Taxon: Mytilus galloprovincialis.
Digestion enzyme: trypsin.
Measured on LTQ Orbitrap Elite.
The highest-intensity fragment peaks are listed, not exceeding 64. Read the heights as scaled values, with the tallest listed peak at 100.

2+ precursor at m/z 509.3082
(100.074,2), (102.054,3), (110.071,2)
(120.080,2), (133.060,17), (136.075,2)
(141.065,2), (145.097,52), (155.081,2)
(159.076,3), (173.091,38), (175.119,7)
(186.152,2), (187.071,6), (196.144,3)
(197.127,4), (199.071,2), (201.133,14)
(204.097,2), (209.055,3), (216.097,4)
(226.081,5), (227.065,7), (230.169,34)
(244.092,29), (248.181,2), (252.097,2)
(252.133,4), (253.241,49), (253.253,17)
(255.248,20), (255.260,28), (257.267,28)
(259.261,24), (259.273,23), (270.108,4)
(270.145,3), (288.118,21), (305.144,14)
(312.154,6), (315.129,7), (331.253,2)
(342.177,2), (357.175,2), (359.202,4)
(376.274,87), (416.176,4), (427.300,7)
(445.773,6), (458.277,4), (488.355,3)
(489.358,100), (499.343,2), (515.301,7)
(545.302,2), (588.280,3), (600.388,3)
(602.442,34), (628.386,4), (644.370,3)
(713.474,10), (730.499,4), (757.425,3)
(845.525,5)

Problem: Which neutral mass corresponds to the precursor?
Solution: Evaluating 2 × (m/z − 1.00728) gives 1016.602 Da.

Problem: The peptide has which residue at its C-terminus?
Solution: Lysine (K)

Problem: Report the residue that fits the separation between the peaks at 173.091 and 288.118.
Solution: Taking the difference yields 115.027, in agreement with aspartate (D), residue mass 115.027.

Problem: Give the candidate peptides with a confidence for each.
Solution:
1. TADQIIK(+229.16) (near certain)

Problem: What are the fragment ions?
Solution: 376.274 [y1]; 489.358 [y2]; 602.442 [y3]; 730.499 [y4]; 845.525 [y5]; 173.091 [b2]; 288.118 [b3]; 416.176 [b4]; 713.474 [y4-NH3]; 155.081 [b2-H2O]; 270.108 [b3-H2O]; 145.097 [a2]; 159.076 [AD-CO internal]; 187.071 [AD internal]; 216.097 [DQ-CO internal]; 244.092 [DQ internal]; 315.129 [ADQ internal]; 357.175 [DQI internal]; 230.169 [intact tag]

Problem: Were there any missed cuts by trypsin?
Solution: None were missed.

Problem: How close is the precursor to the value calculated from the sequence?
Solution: Calc. m/z 509.3107, error -5.0 ppm.

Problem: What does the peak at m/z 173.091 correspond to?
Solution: The peak at m/z 173.091 comes from b2, that is, the first 2 residues (TA), charge 1+.

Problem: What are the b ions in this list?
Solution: b2, b3 and b4.